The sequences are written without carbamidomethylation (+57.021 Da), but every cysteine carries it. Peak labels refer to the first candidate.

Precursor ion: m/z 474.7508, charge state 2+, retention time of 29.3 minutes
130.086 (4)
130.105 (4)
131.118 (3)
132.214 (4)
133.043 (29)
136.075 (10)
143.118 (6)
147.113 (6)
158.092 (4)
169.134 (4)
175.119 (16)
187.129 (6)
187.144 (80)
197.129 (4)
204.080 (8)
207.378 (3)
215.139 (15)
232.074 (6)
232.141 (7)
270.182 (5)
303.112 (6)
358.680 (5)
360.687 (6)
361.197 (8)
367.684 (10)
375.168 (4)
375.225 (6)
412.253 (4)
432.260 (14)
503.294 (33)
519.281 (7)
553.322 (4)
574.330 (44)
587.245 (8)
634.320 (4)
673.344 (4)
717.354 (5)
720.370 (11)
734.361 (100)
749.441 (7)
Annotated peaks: 175.119 -> y1 +R | 432.260 -> y4 +ASV | 503.294 -> y5 +A | 574.330 -> y6 +A | 734.361 -> y7 +C | 367.684 -> y7++ | 215.139 -> b2 +LT | 375.168 -> b3 +C | 158.092 -> y1-NH3 | 358.680 -> y7-H2O++ | 197.129 -> b2-H2O | 187.144 -> a2 | 204.080 -> internal CA-CO | 232.074 -> internal CA | 303.112 -> internal CAA | 133.043 -> C(cam) immonium
First choice: LTCAAASVR
ID confidence: confident
Elemental formula: C38H69N13O13S | Share of listed intensity explained: 73% | Cleavages seen: 5 of 8 | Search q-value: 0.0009 | Organism: Mus musculus | Measured neutral mass: 947.487 Da

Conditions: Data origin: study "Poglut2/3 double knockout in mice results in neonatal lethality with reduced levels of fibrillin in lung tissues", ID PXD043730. Sample origin: Mus musculus. The digest was prepared with trypsin. How were the spectra acquired? On Q Exactive, using HCD.